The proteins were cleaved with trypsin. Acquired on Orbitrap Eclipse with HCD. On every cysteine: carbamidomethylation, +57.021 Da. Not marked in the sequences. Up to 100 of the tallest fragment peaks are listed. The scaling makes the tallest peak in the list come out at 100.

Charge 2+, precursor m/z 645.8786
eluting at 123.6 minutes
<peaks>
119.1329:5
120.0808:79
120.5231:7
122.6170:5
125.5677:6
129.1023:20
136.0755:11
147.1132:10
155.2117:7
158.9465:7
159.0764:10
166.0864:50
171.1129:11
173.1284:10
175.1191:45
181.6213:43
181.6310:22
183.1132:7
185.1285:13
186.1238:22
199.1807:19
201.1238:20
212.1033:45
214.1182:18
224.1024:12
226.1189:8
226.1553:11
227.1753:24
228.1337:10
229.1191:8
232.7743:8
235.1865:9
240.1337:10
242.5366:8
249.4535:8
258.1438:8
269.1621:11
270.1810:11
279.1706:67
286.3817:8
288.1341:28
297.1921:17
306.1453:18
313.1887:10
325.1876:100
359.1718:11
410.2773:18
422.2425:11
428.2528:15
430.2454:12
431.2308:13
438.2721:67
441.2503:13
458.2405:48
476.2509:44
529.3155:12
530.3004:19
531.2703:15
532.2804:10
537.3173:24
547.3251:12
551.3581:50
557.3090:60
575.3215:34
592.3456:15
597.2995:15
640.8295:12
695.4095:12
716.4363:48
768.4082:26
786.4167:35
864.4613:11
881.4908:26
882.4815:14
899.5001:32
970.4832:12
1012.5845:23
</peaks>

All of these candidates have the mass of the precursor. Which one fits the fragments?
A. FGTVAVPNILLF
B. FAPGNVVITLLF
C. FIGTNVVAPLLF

Final answer: A, FGTVAVPNILLF.

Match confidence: high
Peak assignments: 120.0808 = Imm-F, 166.0864 = y1, 240.1337 = int(GTV-H2O), 258.1438 = int(GTV), 270.1810 = int(VAV), 279.1706 = y2, 288.1341 = b3-H2O, 306.1453 = b3, 325.1876 = int(PNI), 438.2721 = int(PNIL), 458.2405 = b5-H2O, 476.2509 = b5, 547.3251 = a6, 551.3581 = int(PNILL), 557.3090 = b6-H2O, 575.3215 = b6, 716.4363 = y6, 768.4082 = b8-H2O, 786.4167 = b8, 881.4908 = b9-H2O, 882.4815 = b9-NH3, 899.5001 = b9, 1012.5845 = b10